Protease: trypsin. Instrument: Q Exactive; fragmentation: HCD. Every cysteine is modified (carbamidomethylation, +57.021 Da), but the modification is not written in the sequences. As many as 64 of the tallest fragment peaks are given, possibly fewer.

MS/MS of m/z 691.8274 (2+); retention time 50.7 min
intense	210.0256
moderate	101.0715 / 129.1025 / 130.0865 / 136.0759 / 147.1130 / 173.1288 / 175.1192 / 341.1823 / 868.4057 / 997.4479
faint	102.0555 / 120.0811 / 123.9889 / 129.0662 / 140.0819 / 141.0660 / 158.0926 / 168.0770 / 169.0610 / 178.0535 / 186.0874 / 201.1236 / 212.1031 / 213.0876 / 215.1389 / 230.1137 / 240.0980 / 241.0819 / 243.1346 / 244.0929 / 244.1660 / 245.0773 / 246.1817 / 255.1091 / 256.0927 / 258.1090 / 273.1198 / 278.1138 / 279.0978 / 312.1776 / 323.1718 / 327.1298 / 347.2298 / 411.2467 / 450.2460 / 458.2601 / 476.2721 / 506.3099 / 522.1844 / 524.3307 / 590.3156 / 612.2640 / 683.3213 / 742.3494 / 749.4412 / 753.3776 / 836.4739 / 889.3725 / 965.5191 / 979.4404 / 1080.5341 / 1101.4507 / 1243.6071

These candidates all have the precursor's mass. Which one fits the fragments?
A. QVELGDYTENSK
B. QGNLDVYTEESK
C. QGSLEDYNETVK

C = QGSLEDYNETVK.

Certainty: confident
Ion assignments: 147.11: y1+, 246.18: y2+, 347.23: y3+, 476.27: y4+, 590.32: y5+, 753.38: y6+, 868.41: y7+, 997.45: y8+, 186.09: b2+, 273.12: b3+, 129.10: y1-H2O+, 130.09: y1-NH3+, 458.26: y4-H2O+, 979.44: y8-H2O+, 168.08: b2-H2O+, 169.06: b2-NH3+, 255.11: b3-H2O+, 256.09: b3-NH3+, 612.26: b6-H2O+, 889.37: b8-H2O+, 101.07: a1+, 158.09: a2+, 522.18: int EDYN, 102.06: imm(E), 136.08: imm(Y)